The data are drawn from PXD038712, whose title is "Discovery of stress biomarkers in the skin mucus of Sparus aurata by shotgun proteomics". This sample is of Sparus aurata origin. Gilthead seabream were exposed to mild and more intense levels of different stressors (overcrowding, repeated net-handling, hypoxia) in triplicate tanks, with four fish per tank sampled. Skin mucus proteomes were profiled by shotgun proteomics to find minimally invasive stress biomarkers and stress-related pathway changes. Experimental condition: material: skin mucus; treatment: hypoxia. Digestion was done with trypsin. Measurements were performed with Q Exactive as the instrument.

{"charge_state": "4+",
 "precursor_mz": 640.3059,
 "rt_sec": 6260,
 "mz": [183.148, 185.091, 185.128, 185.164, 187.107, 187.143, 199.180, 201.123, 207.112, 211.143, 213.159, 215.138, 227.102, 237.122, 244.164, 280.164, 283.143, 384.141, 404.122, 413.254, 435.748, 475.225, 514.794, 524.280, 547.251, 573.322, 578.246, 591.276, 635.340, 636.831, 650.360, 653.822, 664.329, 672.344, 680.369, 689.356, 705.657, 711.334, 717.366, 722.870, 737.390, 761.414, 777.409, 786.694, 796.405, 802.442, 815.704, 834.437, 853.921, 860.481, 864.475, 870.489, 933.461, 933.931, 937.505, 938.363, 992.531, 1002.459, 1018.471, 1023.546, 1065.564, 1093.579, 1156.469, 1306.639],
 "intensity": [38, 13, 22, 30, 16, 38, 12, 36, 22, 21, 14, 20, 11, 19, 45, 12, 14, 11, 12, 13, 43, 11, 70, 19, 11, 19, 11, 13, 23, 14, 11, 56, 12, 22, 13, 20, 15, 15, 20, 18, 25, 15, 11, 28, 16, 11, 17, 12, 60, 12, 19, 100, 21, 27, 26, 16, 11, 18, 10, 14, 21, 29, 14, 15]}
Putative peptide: ISPEQHC[+57.0215]DFTAEDLRDLGEIGR
Confidence in the match: confident, 99%
Modified residues: carbamidomethylation on C7 | Formula: C107H168N32O39S | Share of listed intensity explained: 25% | Bonds covered: 11 of 21 | Neutral mass: 2557.194 Da
What each peak is:
ion	m/z
b2	201.123
b3-H2O	280.164
y9++	514.794
y11++	636.831
y12++	672.344
y18+++	711.334
y13++	722.870
y20+++	786.694
y14++	796.405
y21+++	815.704
y15++	853.921
y16++	933.931
y17++	1002.459